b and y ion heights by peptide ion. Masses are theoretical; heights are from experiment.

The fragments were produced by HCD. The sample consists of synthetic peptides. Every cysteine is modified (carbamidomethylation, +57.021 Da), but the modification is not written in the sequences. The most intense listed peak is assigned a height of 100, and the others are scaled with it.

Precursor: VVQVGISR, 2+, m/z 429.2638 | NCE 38
175.119	100	y1
199.144	9	b2
262.151	18	y2
327.203	5	b3
375.235	5	y3
432.257	44	y4
531.325	35	y5
659.383	45	y6
758.452	7	y7

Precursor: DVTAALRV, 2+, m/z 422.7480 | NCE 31
215.103	20	b2
274.187	4	y2
316.150	4	b3
364.208	1	b7^2+
387.271	9	y3
458.309	41	y4
529.346	43	y5
630.393	100	y6

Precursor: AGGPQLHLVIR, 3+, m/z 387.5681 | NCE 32
129.066	33	b2
175.119	40	y1
186.087	5	b3
283.140	11	b4
288.203	20	y2
319.211	24	y5^2+
375.753	8	y6^2+
387.271	52	y3
439.782	5	y7^2+
488.309	34	y8^2+
500.355	58	y4
516.819	12	y9^2+
545.330	15	y10^2+
637.414	100	y5
750.498	55	y6
878.557	19	y7
975.610	2	y8

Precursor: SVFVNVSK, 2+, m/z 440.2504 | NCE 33
147.113	10	y1
187.108	42	b2
234.145	43	y2
333.213	23	y3
334.176	5	b3
347.200	3	y6^2+
447.256	56	y4
546.325	39	y5
693.393	100	y6
792.461	1	y7

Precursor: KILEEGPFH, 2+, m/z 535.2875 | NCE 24
156.077	59	y1
242.186	20	b2
303.145	3	y2
355.270	12	b3
400.198	6	y3
414.698	2	y7^2+
457.219	25	y4
471.240	2	y8^2+
484.313	10	b4
586.262	24	y5
613.356	11	b5
670.377	3	b6
715.305	24	y6
767.430	1	b7
828.389	100	y7
914.498	41	b8
941.473	45	y8

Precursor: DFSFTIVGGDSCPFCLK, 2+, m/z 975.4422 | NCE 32
147.113	11	y1
260.197	8	y2
263.103	21	b2
350.135	23	b3
420.228	22	y3
567.296	2	y4
598.251	18	b5
664.349	69	y5
711.335	7	b6
810.403	3	b7
824.379	9	y6
911.411	23	y7
1026.438	8	y8
1083.460	26	y9
1140.481	100	y10
1239.550	71	y11
1352.634	15	y12
1453.681	11	y13

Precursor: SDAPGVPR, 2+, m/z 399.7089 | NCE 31
175.119	5	y1
203.066	55	b2
263.161	76	y5^2+
272.172	19	y2
274.103	7	b3
298.679	2	y6^2+
371.240	6	y3
428.262	65	y4
525.314	100	y5
596.352	20	y6
711.378	2	y7

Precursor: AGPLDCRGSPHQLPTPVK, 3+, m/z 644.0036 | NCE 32
129.066	17	b2
147.113	99	y1
226.119	24	b3
246.181	13	y2
339.203	4	b4
343.234	81	y3
444.282	10	y4
457.711	4	b9^2+
460.272	5	y8^2+
506.237	6	b10^2+
508.798	16	y9^2+
541.334	57	y5
574.767	75	b11^2+
580.825	1	y11^2+
638.796	100	b12^2+
654.419	39	y6
695.338	89	b13^2+
738.891	41	y13^2+
743.865	8	b14^2+
770.361	5	b7
782.477	28	y7
794.388	54	b15^2+
796.404	45	y14^2+
827.383	2	b8
842.915	4	b16^2+
852.946	28	y15^2+
892.449	18	b17^2+
901.473	27	y16^2+
914.415	30	b9
919.536	12	y8
929.983	10	y17^2+
1011.468	4	b10
1016.589	6	y9
1148.527	13	b11
1276.585	4	b12
1389.669	11	b13

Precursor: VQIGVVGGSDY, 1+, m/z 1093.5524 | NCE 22
228.134	7	b2
341.218	3	b3
398.240	12	b4
441.162	1	y4
497.308	59	b5
498.183	10	y5
596.377	100	b6
597.251	72	y6
653.398	25	b7
696.320	11	y7
710.420	21	b8
753.341	46	y8
797.452	24	b9
866.425	58	y9
912.479	41	b10
994.484	4	y10

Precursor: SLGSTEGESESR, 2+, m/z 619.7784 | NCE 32
175.119	4	y1
201.123	44	b2
258.145	18	b3
262.151	14	y2
345.177	4	b4
391.194	3	y3
447.694	4	y8^2+
478.226	19	y4
576.262	2	y11^2+
607.268	7	y5
664.290	60	y6
793.332	34	y7
894.380	34	y8
981.412	19	y9
1038.433	100	y10

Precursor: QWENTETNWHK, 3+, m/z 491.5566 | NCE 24
147.113	15	y1
284.172	12	y2
292.651	3	y4^2+
315.145	3	b2
343.174	25	y5^2+
407.696	8	y6^2+
458.220	31	y7^2+
470.251	8	y3
515.241	64	y8^2+
558.231	5	b4
579.762	100	y9^2+
584.294	22	y4
659.278	6	b5
663.779	4	b10^2+
685.342	65	y5
814.384	19	y6
915.432	6	y7
1029.475	2	y8

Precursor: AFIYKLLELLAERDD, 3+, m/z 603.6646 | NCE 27
134.045	2	y1
219.113	26	b2
303.130	4	y5^2+
332.197	7	b3
359.672	11	y6^2+
405.173	7	y3
416.214	2	y7^2+
489.787	4	b8^2+
495.260	2	b4
534.215	27	y4
546.329	3	b9^2+
605.253	100	y5
623.355	1	b5
657.867	10	y11^2+
718.337	38	y6
736.439	6	b6
739.398	20	y12^2+
795.940	31	y13^2+
831.421	13	y7
849.523	4	b7
869.475	2	y14^2+
960.463	7	y8
978.566	22	b8
1073.547	5	y9
1091.650	17	b9
1186.631	5	y10